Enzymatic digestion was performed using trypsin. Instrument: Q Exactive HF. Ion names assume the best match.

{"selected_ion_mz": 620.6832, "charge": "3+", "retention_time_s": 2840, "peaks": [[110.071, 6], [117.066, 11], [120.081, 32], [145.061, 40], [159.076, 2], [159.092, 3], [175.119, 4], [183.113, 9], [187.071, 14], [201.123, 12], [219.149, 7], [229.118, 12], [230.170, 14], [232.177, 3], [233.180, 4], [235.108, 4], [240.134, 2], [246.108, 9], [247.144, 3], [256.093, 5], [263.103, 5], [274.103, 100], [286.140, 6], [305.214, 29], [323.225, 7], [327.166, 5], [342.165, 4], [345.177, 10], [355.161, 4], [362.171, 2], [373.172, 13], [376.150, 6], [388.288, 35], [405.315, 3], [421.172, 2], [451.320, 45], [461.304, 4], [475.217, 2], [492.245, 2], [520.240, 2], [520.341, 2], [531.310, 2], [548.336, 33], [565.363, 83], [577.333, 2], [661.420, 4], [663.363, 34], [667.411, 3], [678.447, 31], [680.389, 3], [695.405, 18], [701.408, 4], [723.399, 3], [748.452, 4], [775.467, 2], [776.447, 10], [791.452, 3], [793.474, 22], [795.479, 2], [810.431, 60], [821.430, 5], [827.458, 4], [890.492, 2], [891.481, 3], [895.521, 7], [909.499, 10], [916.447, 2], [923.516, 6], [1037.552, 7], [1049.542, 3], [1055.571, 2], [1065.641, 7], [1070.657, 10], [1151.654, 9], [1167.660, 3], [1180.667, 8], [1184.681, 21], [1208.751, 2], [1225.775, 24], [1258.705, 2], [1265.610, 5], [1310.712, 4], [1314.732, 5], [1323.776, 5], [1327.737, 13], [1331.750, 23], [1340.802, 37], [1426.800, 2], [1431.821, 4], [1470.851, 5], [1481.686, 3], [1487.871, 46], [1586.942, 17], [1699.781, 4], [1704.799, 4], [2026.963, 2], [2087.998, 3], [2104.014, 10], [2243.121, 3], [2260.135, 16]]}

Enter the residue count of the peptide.
Number of residues: 11.

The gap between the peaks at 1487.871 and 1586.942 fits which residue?
The match is valine (V): gap 99.071, residue mass 99.068.

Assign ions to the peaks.
  451.320 y1 +K(+304.21)
  565.363 y2 +N
  678.447 y3 +L
  793.474 y4 +D
  1225.775 y5 +K(+304.21)
  1340.802 y6 +D
  1487.871 y7 +F
  1586.942 y8 +V
  145.061 b2 +SG
  274.103 b3 +E
  373.172 b4 +V
  520.240 b5 +F
  548.336 y2-NH3
  661.420 y3-NH3
  775.467 y4-H2O
  776.447 y4-NH3
  1208.751 y5-NH3
  1323.776 y6-NH3
  1470.851 y7-NH3
  256.093 b3-H2O
  355.161 b4-H2O
  117.066 a2
  246.108 a3
  345.177 a4
  492.245 a5
  159.076 int. GE-CO
  187.071 int. GE
  201.123 int. EV-CO
  219.149 int. VF-CO
  229.118 int. EV
  235.108 int. FD-CO
  247.144 int. VF
  263.103 int. FD
  286.140 int. GEV
  362.171 int. VFD
  663.363 int. DK(+304.21)D
  695.405 int. FDK(+304.21)
  810.431 int. FDK(+304.21)D
  120.081 imm. F
  305.214 tag ion

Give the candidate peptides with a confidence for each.
SGEVFDK(+304.21)DLNK(+304.21), very strong

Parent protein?
Dishevelled associated activator of morphogenesis 2 (Daam2, A0A0G2K988), residues 1079 to 1089; number of other genes with the same peptide: 1.

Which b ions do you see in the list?
b2, b3, b4 and b5.